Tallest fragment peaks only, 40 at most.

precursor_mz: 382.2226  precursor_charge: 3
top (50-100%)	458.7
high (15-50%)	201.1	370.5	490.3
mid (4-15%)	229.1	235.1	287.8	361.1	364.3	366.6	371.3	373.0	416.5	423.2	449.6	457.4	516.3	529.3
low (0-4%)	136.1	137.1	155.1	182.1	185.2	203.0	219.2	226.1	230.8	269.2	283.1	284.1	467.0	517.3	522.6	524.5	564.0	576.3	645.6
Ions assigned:
y1: 155.1
y4: 516.3
y6^2+: 373.0
y7^2+: 423.2
y8^2+: 458.7
b2: 229.1
y2-NH3: 235.1
a2 or b4^2+: 201.1
Top candidate: DIATVEQK(+8)PK(+8), probability 0.99
Modifications: a heavy SILAC label on K8 and a heavy SILAC label on K10
Calculated monoisotopic mass: 1143.6470 Da
Mass error: -0.9 ppm
Matched intensity: 53%
Cleavages seen: 5 of 9
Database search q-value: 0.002
Source protein: Translation initiation factor IF-3 (infC, A6QHL4)
Species: Staphylococcus aureus
Observed mass: 1143.646 Da
Stretches of unproven order: D1-I2, V5-E6, Q7-P9

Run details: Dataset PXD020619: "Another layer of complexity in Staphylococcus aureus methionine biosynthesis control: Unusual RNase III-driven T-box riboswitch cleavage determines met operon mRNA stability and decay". The biological material was derived from Staphylococcus aureus subsp. aureus str. Newman. Conditions of this sample: strain: Newman; material: cells; medium: chemically defined medium without methionine; treatment: methionine addition after methionine deprivation; dose: 10 mM methionine. For digestion, trypsin was used. Expect fragment mass errors of up to 0.5 m/z.